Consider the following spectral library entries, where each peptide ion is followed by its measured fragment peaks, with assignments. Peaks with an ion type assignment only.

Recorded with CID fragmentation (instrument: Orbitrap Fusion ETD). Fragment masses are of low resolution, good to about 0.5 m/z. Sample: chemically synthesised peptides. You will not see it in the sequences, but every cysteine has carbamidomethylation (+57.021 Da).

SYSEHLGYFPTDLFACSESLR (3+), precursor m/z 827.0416
	375.21(20) y(3)+
	485.39(18) y(8)++
	504.25(21) y(4)+
	541.92(52) y(9)++
	591.38(41) y(5)+ or b(10)++
	698.47(63) y(12)++
	699.38(77) b(12)++
	746.93(41) b(13)-H2O++
	751.37(81) y(6)+
	752.36(36) y(6)+ isotope
	756.01(100) b(13)++
	771.92(39) y(13)++
	774.26(18) b(7)+
	822.36(33) y(7)+
	865.06(50) b(15)++
	937.38(22) b(8)+
	945.10(39) b(16)++
	969.44(76) y(8)+
	970.45(27) y(8)+ isotope
	988.57(20) b(17)++
	1082.51(61) y(9)+
	1083.43(40) y(9)+ isotope
	1084.46(69) b(9)+
	1085.45(33) b(9)+ isotope
	1096.67(23) b(19)++
	1153.13(34) b(20)++
	1397.70(19) b(12)+
Confidence in the match: 90%

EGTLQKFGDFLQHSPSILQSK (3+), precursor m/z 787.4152
	457.20(22) y(4)-H2O+
	475.20(12) y(4)+
	498.92(22) y(9)++
	511.29(10) b(5)-H2O+
	675.40(10) y(6)+
	683.99(18) y(12)-H2O++
	693.09(93) y(12)++
	725.52(10) y(19)+++
	744.66(45) y(20)+++
	751.53(27) b(13)++
	772.47(100) y(7)+
	773.54(32) y(7)+ isotope
	779.02(27) y(14)++
	843.65(17) b(15)++ or y(15)-H2O++
	852.70(41) y(15)++
	859.49(61) y(8)+
	860.42(25) y(8)+ isotope
	916.70(39) y(16)++
	934.66(13) b(17)-H2O++
	958.48(22) b(9)-H2O+
	959.41(14) b(9)-H2O+ isotope
	976.47(34) b(9)+
	977.44(18) b(9)+ isotope
	980.70(12) y(17)++
	996.54(38) y(9)+
	997.54(19) y(9)+ isotope
	999.89(12) b(18)++
	1064.20(18) b(19)++
	1364.65(12) b(12)+
Confidence in the match: 99%

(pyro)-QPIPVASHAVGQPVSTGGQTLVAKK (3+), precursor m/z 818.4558
	490.31(22) a(5)+
	518.31(24) b(5)+
	545.36(16) y(11)++
	633.46(15) b(13)++
	643.54(81) y(13)++
	711.52(100) y(22)+++
	726.53(13) b(15)++
	749.25(15) y(23)+++
	785.57(18) y(16)++
	844.53(14) y(8)+
	889.58(39) y(18)++
	901.49(32) y(9)+
	902.53(15) y(9)+ isotope
	933.16(48) y(19)++
	959.68(15) y(20)-H2O++
	968.77(100) y(20)++
	983.54(40) b(10)+
	1002.57(27) y(10)+
	1003.53(13) y(10)+ isotope
	1054.66(41) b(22)++
	1066.84(31) y(22)++
	1089.63(74) y(11)+
	1090.63(31) y(11)+ isotope
	1168.60(93) b(12)+
	1169.61(56) b(12)+ isotope
	1285.78(22) y(13)+
	1286.73(15) y(13)+ isotope
	1364.75(18) b(14)+
Confidence in the match: 99%

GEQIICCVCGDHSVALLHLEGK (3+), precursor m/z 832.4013
	315.11(8) b(3)+
	541.25(7) b(5)+
	542.26(3) b(5)+ isotope
	583.30(5) y(5)+
	602.31(12) y(11)++
	688.55(8) y(13)++
	696.41(4) y(6)+
	701.20(6) b(6)+
	768.49(17) y(14)++
	770.42(22) y(20)+++
	817.97(9) y(15)++
	880.58(7) y(8)+
	898.11(22) y(16)++
	960.50(4) b(8)+
	969.29(12) y(17)-H2O++ or y(17)-NH3++
	978.12(100) y(17)++
	1034.68(88) y(18)++
	1091.00(19) y(19)++
	1146.73(12) b(20)++
	1155.18(9) y(20)++
Confidence in the match: 99%

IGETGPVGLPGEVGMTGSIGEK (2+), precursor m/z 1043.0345
	590.35(3) y(6)+
	636.32(6) b(7)-H2O+
	654.41(6) b(7)+
	691.42(5) y(7)+
	693.34(5) b(8)-H2O+
	711.34(4) b(8)+
	796.50(3) a(9)+
	806.42(26) b(9)-H2O+
	807.39(12) b(9)-H2O+ isotope
	814.66(8) y(17)++
	822.49(3) y(8)+
	824.42(23) b(9)+
	825.49(9) b(9)+ isotope
	879.44(12) y(9)+
	880.42(5) y(9)+ isotope
	893.60(8) y(19)++ or a(10)+
	978.55(9) b(11)+ or y(10)+
	986.66(3) y(21)++
	1034.28(15) parent-H2O++
	1164.58(3) y(12)+
	1206.61(5) b(13)+
	1207.59(4) b(13)+ isotope
	1243.53(3) y(13)-H2O+
	1261.62(100) y(13)+
	1262.61(71) y(13)+ isotope
	1374.68(7) y(14)+
	1375.67(4) y(14)+ isotope
	1431.71(23) y(15)+
	1432.70(19) y(15)+ isotope
	1627.84(5) y(17)+
	1628.82(4) y(17)+ isotope
Confidence in the match: 99%